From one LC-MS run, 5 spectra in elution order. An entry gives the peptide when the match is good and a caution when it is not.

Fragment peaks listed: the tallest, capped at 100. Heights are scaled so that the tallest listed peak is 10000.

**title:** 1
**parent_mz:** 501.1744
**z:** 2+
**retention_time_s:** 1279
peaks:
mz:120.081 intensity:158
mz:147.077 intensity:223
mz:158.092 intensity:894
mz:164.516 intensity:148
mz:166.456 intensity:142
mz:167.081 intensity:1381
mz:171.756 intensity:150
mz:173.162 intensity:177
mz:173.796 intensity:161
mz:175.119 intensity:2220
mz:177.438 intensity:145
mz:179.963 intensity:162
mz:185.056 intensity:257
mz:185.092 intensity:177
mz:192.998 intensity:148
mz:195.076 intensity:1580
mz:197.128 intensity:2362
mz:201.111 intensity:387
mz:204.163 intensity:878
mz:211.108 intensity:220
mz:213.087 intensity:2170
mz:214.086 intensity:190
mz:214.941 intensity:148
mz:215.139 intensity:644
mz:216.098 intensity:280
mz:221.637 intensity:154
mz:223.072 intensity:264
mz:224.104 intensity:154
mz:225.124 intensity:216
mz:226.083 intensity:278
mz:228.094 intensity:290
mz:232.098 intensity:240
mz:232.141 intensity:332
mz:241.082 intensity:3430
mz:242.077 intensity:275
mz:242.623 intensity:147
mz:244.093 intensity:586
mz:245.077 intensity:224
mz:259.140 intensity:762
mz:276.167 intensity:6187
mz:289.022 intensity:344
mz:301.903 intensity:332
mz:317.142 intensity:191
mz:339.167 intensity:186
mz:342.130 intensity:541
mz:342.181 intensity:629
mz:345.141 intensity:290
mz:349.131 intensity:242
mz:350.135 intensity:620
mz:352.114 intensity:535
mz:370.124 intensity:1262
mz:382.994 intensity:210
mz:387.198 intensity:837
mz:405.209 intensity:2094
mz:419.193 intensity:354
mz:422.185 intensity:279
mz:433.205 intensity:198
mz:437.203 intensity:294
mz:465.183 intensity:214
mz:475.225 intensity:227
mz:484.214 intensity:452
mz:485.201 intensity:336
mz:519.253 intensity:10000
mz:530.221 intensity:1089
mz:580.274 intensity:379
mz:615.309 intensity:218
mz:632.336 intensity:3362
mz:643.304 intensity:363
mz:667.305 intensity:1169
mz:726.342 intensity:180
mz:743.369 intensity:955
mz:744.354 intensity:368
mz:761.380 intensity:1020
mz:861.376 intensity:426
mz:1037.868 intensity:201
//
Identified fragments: nothing assigned
Best match: none found

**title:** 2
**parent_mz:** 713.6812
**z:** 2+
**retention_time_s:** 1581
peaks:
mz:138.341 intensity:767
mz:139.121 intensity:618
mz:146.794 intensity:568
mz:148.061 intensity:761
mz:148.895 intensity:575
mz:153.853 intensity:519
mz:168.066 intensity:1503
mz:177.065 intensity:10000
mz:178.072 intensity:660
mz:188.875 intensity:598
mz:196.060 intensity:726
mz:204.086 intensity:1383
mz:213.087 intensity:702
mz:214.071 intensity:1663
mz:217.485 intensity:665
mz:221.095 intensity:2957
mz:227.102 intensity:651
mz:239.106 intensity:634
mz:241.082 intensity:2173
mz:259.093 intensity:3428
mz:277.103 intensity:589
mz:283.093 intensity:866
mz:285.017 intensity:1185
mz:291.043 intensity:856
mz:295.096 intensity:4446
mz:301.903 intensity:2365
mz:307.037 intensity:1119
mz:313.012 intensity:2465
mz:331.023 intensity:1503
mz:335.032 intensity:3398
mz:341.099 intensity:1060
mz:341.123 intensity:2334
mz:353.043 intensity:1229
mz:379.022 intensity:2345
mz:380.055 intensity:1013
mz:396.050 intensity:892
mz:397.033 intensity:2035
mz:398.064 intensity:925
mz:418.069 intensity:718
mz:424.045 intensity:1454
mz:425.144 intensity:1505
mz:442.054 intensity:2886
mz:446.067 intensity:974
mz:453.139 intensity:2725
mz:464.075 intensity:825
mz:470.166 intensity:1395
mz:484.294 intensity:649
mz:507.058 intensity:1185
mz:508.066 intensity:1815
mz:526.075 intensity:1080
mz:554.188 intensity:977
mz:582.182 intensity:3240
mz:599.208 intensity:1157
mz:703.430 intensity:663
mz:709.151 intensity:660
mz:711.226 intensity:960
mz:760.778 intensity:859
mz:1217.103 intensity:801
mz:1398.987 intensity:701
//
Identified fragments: nothing assigned
Best match: no confident match

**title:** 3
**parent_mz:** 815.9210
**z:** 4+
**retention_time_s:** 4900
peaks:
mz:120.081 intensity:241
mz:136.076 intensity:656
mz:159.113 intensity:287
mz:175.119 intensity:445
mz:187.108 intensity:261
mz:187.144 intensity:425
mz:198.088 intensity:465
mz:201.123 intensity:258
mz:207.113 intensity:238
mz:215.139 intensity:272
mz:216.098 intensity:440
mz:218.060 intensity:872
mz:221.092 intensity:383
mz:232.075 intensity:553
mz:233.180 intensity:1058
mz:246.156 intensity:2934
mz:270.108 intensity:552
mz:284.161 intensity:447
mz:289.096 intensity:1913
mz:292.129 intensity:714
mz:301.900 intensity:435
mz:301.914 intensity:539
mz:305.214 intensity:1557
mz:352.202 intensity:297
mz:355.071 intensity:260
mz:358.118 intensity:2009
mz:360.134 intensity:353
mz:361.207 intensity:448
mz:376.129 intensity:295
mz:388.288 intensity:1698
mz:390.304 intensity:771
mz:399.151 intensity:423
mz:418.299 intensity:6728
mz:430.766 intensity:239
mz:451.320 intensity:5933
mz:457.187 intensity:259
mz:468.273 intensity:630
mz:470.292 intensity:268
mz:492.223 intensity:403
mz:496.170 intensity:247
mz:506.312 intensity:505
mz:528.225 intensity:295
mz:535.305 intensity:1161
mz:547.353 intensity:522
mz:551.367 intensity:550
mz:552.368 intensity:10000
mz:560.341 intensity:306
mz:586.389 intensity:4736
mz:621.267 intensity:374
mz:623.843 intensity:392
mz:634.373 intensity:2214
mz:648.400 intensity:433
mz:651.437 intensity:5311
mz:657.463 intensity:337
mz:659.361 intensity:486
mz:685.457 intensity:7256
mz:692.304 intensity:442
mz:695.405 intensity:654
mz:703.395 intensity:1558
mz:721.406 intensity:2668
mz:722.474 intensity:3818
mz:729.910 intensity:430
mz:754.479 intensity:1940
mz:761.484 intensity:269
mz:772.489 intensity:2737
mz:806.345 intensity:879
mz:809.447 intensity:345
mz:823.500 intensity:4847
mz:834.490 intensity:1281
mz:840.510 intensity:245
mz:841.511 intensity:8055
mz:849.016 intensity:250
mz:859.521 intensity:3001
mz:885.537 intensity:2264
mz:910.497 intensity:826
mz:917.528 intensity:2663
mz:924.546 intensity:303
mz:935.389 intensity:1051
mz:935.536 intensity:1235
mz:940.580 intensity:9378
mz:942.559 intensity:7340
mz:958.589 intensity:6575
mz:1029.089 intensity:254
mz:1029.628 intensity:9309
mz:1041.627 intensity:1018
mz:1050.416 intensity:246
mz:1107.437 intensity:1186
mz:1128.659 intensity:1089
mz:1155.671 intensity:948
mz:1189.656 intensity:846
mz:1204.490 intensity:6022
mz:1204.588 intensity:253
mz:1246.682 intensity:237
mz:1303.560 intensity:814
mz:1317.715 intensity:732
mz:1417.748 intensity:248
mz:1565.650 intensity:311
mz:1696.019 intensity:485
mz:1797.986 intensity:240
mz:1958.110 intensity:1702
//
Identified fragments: y1+ 175.119, y2+ 246.156, y4+ 492.223, y5+ 621.267, y6+ 692.304, y7+ 806.345, y8+ 935.389, y9+ 1050.416, y10+ 1107.437, y11+ 1204.490, y12+ 1303.560, y14+ 1565.650, b2+ 535.305, b3+ 634.373, b4+ 721.406, b5+ 834.490, b6+ 935.536, b10+ 1696.019, b12+ 1958.110, b13++ 1029.089, b4-H2O+ 703.395, b6-H2O+ 917.528, b9-NH3+ 1246.682, imm(F) 120.081, whole tag 305.214
Best match: [TMTpro]-TEVSLTLTNK[TMTpro]FDVPGDENAEMDAR
Probability: 0.99
Probably co-isolated: [TMTpro]-LPAVSSVAC[Carbamidomethyl]GASVGYAVTK[TMTpro] (3+, m/z 815.79): y1+ 451.320, y2+ 552.368, b3+ 586.389, y3+ 651.437, b4+ 685.457, y4+ 722.474, b5+ 772.489, b6+ 859.521, y5+ 885.537, y6+ 942.559, b7+ 958.589, b8+ 1029.628, y7+ 1041.627, y8+ 1128.659, b9+ 1189.656, b11+ 1317.715

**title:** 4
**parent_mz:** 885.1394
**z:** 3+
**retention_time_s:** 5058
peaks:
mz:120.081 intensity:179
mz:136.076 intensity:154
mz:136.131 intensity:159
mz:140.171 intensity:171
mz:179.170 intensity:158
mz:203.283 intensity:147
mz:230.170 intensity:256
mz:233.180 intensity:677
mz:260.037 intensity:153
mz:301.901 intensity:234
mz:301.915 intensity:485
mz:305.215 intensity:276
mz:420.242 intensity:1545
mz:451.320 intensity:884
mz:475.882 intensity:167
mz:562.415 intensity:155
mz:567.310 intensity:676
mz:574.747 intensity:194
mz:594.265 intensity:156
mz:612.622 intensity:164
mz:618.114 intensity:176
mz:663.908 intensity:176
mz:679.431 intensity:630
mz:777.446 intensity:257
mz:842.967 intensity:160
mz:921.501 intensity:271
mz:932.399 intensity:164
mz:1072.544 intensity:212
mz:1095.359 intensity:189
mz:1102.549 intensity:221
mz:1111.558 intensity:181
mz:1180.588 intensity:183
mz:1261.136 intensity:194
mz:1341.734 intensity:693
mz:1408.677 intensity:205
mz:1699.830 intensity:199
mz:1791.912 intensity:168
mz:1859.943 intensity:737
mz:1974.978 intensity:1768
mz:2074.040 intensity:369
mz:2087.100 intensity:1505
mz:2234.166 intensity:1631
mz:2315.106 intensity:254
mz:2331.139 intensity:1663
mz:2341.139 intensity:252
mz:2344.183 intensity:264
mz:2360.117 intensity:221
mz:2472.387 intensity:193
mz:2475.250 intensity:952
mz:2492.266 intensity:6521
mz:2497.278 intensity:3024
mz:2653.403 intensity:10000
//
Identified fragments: y1+ 451.320, y3+ 679.431, y6+ 1072.544, y8+ 1341.734, y15+ 2087.100, y16+ 2234.166, b1+ 420.242, b2+ 567.310, b4+ 777.446, b6+ 921.501, b13+ 1859.943, b14+ 1974.978, parent+ 2653.403, imm(F) 120.081, imm(Y) 136.076, whole tag 305.215
Best match: [TMTpro]-DFPLSGYVELRYDDEVK[TMTpro]
Probability: 0.99

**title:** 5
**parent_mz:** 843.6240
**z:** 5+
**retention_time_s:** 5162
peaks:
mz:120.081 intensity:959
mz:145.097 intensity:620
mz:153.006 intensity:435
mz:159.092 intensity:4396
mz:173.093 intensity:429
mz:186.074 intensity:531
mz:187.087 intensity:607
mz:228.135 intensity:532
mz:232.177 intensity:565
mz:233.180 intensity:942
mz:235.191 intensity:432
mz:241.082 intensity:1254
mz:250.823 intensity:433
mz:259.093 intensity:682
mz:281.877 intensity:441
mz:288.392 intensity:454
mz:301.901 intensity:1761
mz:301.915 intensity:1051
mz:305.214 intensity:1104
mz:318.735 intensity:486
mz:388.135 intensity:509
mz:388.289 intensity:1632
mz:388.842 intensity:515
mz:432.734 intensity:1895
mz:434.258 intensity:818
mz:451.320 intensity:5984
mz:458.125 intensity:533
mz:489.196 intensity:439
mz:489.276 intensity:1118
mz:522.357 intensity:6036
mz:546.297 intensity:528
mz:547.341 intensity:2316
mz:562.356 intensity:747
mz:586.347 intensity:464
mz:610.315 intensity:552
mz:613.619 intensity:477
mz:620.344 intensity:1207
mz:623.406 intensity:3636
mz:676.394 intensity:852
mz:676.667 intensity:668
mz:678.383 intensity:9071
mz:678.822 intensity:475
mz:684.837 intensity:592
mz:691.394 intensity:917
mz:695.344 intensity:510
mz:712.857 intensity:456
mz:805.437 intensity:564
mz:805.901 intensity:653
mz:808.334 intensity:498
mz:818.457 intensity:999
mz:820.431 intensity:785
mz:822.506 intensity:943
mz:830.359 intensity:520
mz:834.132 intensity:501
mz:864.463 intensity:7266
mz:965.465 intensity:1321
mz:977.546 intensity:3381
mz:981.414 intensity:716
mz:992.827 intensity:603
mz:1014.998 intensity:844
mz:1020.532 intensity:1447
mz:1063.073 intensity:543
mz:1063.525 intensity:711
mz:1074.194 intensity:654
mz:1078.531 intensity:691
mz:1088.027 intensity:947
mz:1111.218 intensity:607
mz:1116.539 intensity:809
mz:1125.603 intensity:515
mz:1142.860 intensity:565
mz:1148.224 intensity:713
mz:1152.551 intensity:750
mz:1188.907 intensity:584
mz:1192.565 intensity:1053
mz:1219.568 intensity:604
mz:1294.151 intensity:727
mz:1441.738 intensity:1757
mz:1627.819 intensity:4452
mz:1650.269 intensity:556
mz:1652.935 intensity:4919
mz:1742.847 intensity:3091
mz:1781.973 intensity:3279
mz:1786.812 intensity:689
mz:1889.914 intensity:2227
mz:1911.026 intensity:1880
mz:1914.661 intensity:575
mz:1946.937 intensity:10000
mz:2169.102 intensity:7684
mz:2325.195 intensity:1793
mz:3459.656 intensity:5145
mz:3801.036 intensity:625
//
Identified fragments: y1+ 451.320, y2+ 522.357, y3+ 623.406, y8++ 620.344, y10+ 1441.738, y11+ 1627.819, y12+ 1742.847, y13+ 1889.914, y14+ 1946.937, y16++ 1088.027, y17++ 1152.551, b1+ 434.258, b2+ 547.341, b3+ 678.383, b4+ 864.463, b5+ 977.546, b8+ 1652.935, b9+ 1781.973, b10+ 1911.026, b11++ 1020.532, b12+ 2169.102, b14+ 2325.195, b16++ 1294.151, y10-NH3++ 712.857, y11-NH3++ 805.901, y14-NH3++ 965.465, y15-NH3++ 1014.998, b8-NH3++ 818.457, int(TA-CO) 145.097, int(TA) 173.093, int(LN) 228.135, int(EE-H2O) 241.082, int(EE) 259.093, int(EEE) 388.135, int(EK[TMTpro]) 562.356, int(NEK[TMTpro]) 676.394, int(EK[TMTpro]E) 691.394, int(NEK[TMTpro]E) 805.437, imm(F) 120.081, imm(W) 159.092, whole tag 305.214
Best match: [TMTpro]-ELMWLNEK[TMTpro]EEEEVGFDWSDRNTNMTAK[TMTpro]
Probability: 0.99

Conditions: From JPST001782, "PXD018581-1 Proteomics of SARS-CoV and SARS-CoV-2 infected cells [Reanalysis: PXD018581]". Recorded for this sample: organism: Homo sapiens; strain: H1299; material: cells. The protease used was trypsin. The mass spectrometer used for acquisition was Q Exactive HF-X.